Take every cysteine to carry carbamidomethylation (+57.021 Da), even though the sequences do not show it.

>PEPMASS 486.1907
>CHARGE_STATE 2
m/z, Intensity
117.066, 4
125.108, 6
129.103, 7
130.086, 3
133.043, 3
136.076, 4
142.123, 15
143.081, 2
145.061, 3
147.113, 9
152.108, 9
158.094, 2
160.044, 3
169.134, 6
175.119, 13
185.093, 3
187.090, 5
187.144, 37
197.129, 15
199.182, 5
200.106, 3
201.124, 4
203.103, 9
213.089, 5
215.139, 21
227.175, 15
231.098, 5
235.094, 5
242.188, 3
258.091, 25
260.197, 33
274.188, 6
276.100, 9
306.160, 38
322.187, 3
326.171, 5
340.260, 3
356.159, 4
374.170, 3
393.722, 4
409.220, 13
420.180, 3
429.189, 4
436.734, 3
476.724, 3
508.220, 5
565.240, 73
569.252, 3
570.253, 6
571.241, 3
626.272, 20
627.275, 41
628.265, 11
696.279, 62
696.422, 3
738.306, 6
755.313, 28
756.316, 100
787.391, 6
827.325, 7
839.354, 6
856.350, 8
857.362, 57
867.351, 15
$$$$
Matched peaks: 175.12 (y1 +R) | 306.16 (y2 +M) | 508.22 (y4 +SD) | 565.24 (y5 +G) | 696.28 (y6 +M) | 827.33 (y7 +M) | 145.06 (b2 +GS) | 276.10 (b3 +M) | 158.09 (y1-NH3) | 258.09 (b3-H2O) | 117.07 (a2)
Plausible peptides: {"GSMMGSDMR": "99%"}
PTMs: none
Elemental formula: C35H62N12O14S3
Precursor error: -0.2 ppm
Bonds covered: 6 of 8
Protein: Splicing factor, proline- and glutamine-rich (SFPQ, P23246)
Location: 655-663
Taxon: Homo sapiens
Precursor neutral mass: 970.367 Da
Peptide ends: one end was not made by the enzyme

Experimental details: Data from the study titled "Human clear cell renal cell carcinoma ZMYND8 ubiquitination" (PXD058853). Organism(s): Homo sapiens. Conditions of this sample: strain: HEK293T; material: cell lysate immunoprecipitate; genotype: overexpression of tagged ZMYND8, ubiquitin and SPOP. Peptides were generated by digestion with trypsin. The instrument in this experiment was LTQ Orbitrap Elite. Fragments with a clear isotope pattern were recalculated as singly charged ions.